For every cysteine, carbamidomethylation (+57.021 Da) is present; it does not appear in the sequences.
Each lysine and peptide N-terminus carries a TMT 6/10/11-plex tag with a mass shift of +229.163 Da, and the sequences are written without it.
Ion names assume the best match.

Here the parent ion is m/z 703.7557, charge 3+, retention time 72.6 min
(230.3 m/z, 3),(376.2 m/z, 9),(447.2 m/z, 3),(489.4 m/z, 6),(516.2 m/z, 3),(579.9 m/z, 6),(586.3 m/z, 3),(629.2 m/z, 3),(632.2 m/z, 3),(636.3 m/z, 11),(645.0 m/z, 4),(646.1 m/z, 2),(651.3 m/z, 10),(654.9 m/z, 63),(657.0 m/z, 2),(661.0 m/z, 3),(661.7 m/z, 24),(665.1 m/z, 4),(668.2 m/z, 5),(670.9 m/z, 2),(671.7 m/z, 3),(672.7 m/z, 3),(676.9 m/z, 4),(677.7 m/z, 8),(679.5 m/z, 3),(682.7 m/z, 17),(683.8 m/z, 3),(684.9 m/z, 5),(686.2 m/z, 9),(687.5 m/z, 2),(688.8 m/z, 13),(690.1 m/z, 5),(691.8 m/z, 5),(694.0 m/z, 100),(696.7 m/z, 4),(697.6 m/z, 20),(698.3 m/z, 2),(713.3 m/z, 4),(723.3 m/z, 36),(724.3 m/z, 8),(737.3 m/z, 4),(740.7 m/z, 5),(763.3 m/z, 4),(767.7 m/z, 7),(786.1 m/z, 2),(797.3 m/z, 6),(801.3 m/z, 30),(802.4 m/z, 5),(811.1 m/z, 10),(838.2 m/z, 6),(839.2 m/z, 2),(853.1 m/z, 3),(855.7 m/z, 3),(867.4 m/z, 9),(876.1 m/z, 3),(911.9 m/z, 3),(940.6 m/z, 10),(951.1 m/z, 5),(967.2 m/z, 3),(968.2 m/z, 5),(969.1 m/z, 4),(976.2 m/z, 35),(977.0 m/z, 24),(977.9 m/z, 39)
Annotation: y1 +K = 376.2, y4 +SFI = 723.3, y7²⁺ +KLD = 654.9, y12²⁺ = 911.9, b3 +GTQ = 516.2, b4 +L = 629.2, b5 +G = 686.2, b6 +D = 801.3, b9²⁺ +KLD = 694.0, b10²⁺ +S = 737.3, b11²⁺ +F = 811.1, b12²⁺ +I = 867.4, b5-H2O = 668.2, y3 or b8²⁺ = 636.3, precursor-H2O³⁺ = 697.6, y4+i = 724.3, b6+i = 802.4
Candidates:
  GTQLGDKLDSFIK [0.99]
Modifications: only the fixed ones | Chemical formula: C87[13C]12H164N19[15N]3O27 | Explained intensity: 50% | Bond coverage: 9 of 12 | Protein: Guided entry of tail-anchored proteins factor CAMLG (Camlg, P49070) | Residues: 105-117 | Organism: Mus musculus

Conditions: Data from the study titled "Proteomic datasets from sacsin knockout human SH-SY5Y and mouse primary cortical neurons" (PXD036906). The sample was taken from Mus musculus. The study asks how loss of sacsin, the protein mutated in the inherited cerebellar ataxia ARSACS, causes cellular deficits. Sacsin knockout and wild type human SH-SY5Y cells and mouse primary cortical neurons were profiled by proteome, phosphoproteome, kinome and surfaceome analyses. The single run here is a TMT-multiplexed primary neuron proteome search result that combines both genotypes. Digestion protease: trypsin. Fragmented using CID. Fragments were measured at unit resolution, so match them within 0.5 m/z.